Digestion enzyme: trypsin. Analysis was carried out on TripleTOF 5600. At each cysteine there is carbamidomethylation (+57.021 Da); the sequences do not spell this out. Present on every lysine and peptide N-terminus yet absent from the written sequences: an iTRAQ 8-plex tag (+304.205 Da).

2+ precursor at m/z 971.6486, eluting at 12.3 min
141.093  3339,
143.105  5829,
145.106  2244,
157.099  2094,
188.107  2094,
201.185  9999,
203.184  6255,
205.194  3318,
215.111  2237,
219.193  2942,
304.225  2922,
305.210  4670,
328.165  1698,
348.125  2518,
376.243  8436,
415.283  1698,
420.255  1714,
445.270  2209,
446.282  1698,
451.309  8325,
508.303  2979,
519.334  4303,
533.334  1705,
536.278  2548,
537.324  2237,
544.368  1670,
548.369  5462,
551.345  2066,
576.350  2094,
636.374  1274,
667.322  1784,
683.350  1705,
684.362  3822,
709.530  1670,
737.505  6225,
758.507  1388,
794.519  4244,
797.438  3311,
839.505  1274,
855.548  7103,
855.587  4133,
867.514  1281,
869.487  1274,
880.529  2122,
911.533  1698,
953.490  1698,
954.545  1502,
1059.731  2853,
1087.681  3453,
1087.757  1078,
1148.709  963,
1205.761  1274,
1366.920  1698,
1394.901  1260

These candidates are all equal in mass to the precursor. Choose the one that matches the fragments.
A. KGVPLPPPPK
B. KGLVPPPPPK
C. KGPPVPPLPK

C, i.e. KGPPVPPLPK. Looking at matched b and y ions, we get 5 for A, 5 for B and 8 for C.

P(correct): 99%
Peak assignments: y(2) 548.369, y(4) 758.507, y(5) 855.548, y(9) 1205.761, b(1) 737.505, b(2) 794.519, b(5) 2+ 544.368, b(8) 1394.901, a(1) 709.530, whole tag 305.210